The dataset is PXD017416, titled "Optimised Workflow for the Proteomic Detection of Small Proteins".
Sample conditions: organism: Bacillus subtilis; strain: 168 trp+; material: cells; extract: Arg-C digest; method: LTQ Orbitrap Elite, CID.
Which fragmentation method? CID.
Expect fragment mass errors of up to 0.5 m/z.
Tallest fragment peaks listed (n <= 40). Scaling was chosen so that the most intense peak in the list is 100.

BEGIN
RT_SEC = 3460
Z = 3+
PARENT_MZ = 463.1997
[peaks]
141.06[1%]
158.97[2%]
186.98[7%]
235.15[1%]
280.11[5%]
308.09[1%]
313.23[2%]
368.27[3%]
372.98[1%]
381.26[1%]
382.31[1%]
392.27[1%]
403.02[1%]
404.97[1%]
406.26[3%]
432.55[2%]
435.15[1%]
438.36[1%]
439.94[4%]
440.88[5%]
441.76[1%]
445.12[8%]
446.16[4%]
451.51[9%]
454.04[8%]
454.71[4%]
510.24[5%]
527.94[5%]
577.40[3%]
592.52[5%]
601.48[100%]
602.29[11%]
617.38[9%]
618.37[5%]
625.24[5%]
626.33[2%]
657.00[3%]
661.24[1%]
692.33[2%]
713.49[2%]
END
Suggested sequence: GEFKDWDEM(+15.99)SK [99%]
Formula: C60H86N14O22S
Monoisotopic mass: 1386.5762 Da
Measured neutral mass: 1386.577 Da
Order taken from the database: G1-E2, K4-D5, E8-K11
Marked peaks: 186.98 (b(2)); 406.26 (y(6) 2+); 439.94 (b(7) 2+); 445.12 (b(4)-NH3); 454.71 (y(7)-H2O 2+); 510.24 (y(4)); 527.94 (y(8) 2+); 577.40 (b(5)); 601.48 (y(9) 2+); 625.24 (y(5)); 626.33 (y(5) iso1)